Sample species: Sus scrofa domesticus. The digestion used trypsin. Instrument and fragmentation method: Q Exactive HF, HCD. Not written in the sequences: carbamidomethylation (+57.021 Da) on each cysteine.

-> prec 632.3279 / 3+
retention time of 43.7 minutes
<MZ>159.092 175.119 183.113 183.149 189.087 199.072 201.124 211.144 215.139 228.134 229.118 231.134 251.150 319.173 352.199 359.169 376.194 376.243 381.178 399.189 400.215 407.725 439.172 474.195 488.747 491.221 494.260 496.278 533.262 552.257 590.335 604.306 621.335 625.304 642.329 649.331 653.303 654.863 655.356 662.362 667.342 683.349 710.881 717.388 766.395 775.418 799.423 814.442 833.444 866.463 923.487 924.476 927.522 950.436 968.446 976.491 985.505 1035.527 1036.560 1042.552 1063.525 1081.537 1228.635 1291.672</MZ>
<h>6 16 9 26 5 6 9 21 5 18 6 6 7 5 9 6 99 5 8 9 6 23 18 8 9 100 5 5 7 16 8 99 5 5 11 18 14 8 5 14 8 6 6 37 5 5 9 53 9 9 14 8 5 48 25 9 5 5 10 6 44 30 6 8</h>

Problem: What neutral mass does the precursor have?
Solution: 1893.962 Da, the result of (m/z minus 1.00728) times 3.

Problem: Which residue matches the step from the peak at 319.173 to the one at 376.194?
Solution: Gap 57.021: glycine (G), residue mass 57.021.

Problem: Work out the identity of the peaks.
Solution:
175.119  y_1+ +R
319.173  y_3+ +GS
376.194  y_4+ +G
491.221  y_5+ +D
604.306  y_6+ +I
717.388  y_7+ +L
814.442  y_8+ +P
407.725  y_8++
927.522  y_9+ +L
1042.552  y_10+ +D
1228.635  y_11+ +W
683.349  y_12++ +H
667.342  b_6+
968.446  b_8+ +WD
1081.537  b_9+ +L
1291.672  b_11+ +PL
359.169  y_4-NH3+
474.195  y_5-NH3+
199.072  b_2-H2O+
399.189  b_4-H2O+
649.331  b_6-H2O+
950.436  b_8-H2O+
1063.525  b_9-H2O+
189.087  a_2+
183.113  VT-H2O internal
183.149  LP-CO internal
201.124  VT internal
211.144  LP internal
215.139  TL internal
229.118  DL internal
251.150  LH internal
352.199  TLH internal
439.172  HWD internal
496.278  PLIDG internal
552.257  LHWD internal
159.092  immonium W

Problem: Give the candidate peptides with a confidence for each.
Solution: ESVTLHWDLPLIDGGSR
Confidence in the match: almost certain